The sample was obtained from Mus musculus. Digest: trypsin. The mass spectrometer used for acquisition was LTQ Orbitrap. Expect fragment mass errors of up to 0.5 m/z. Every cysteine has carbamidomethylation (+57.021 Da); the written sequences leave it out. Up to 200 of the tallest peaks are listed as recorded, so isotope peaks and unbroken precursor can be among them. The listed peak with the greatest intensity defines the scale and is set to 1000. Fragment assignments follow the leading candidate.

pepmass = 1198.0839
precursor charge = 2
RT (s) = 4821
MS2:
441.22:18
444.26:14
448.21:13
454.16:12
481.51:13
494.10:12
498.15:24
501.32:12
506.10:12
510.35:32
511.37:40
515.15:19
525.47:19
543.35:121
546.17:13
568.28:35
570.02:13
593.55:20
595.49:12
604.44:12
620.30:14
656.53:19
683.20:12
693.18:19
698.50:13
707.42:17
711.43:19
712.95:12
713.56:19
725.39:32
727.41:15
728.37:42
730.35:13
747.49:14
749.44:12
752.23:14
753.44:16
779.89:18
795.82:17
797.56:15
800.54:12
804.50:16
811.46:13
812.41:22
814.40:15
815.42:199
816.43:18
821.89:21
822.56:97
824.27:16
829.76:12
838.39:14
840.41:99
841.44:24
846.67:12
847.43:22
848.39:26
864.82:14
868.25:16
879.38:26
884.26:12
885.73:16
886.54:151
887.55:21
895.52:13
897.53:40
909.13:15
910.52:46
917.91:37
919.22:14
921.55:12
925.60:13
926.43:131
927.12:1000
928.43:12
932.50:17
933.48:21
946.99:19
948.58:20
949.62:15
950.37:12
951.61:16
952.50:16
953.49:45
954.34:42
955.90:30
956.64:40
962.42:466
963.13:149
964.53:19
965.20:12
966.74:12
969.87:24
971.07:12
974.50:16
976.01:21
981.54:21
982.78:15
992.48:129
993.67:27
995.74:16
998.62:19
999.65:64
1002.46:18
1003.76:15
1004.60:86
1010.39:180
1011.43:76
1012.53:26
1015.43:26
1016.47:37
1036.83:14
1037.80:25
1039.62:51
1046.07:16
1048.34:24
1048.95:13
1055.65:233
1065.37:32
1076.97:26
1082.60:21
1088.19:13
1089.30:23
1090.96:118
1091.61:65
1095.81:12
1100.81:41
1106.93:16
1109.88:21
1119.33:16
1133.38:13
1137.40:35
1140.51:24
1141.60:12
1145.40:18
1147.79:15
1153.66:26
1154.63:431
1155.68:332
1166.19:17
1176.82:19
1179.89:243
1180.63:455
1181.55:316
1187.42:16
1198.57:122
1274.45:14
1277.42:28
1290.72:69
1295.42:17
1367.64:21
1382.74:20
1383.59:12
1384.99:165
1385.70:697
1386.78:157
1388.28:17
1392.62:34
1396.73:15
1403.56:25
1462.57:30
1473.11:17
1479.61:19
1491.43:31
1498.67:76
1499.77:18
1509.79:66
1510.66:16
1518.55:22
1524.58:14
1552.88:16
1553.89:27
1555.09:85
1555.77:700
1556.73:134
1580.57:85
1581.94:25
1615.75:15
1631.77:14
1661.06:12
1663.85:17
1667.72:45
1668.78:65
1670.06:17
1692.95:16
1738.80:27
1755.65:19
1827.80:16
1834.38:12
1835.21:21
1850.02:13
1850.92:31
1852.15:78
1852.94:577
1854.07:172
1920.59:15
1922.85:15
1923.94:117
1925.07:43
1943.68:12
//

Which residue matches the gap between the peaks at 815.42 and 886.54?
That is a gap of 71.12, so it matches alanine (A) (residue mass 71.04).

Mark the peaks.
568.28 y5
728.37 y6 +C
815.42 y7 +S
886.54 y8 +A
999.65 y9 +I
1385.70 y13
1498.67 y14 +L
1555.77 y15 +G
1668.78 y16 +I
1852.94 y18 +PS
927.12 y18++
1923.94 y19 +A
962.42 y19++
1055.65 y20++ +W
1090.96 y21++ +A
543.35 b5
840.41 b8 +PSI
897.53 b9 +G
1010.39 b10 +L
1509.79 b15
981.54 y9-H2O
1367.64 y13-H2O
1738.80 y17-NH3
822.56 b8-H2O
879.38 b9-H2O
992.48 b10-H2O
812.41 a8
1180.63 a12
816.43 y7 13C
841.44 b8 13C
887.55 y8 13C
993.67 b10-H2O 13C
1011.43 b10 13C
1386.78 y13 13C
1499.77 y14 13C
1510.66 b15 13C
1556.73 y15 13C
1854.07 y18 13C
1925.07 y19 13C

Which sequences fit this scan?
DVAWAPSIGLPTSTIASCSQDGR(+6)
Match confidence: 99%
Other candidates: none in contention

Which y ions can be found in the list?
y5, y6, y7, y8, y9, y13, y14, y15, y16, y18, y19, y20 and y21.